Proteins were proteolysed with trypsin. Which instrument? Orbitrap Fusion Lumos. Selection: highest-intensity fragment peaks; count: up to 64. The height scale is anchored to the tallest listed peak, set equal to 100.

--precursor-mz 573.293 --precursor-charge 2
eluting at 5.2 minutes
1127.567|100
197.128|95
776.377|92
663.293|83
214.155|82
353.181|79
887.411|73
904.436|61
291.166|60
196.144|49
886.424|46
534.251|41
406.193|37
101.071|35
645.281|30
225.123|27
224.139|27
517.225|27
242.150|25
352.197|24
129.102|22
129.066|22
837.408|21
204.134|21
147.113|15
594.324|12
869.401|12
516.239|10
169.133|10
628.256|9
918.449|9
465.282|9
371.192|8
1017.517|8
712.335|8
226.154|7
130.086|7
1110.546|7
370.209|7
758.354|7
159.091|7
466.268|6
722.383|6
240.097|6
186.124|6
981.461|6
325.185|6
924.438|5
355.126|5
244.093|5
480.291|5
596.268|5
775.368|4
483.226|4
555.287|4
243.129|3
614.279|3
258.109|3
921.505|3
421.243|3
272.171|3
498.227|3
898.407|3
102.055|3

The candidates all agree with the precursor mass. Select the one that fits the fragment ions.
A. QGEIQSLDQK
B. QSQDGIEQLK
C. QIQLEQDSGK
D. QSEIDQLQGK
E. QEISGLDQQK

Answer: C
b and y ions that find a matching peak: 2 for A, 2 for B, 11 for C, 3 for D and 4 for E.

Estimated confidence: 99%
Fragment matches: 776.377 (y7), 663.293 (y6), 214.155 (a2), 353.181 (b3-NH3), 887.411 (y8-NH3), 904.436 (y8), 291.166 (y3), 886.424 (y8-H2O), 534.251 (y5), 406.193 (y4), 101.071 (a1), 645.281 (y6-H2O), 225.123 (b2-NH3), 224.139 (b2-H2O), 517.225 (y5-NH3), 242.150 (b2), 352.197 (b3-H2O), 129.102 (y1-H2O), 837.408 (b7-H2O), 204.134 (y2), 147.113 (y1), 594.324 (b5-H2O), 516.239 (y5-H2O), 465.282 (b4-H2O), 371.192 (internal-QLE), 1017.517 (y9), 130.086 (y1-NH3), 370.209 (b3), 466.268 (b4-NH3), 722.383 (b6-H2O), 240.097 (internal-EQ-H2O), 186.124 (y2-H2O), 981.461 (b9-H2O), 924.438 (b8-H2O), 244.093 (internal-QD), 258.109 (internal-EQ), 102.055 (E immonium)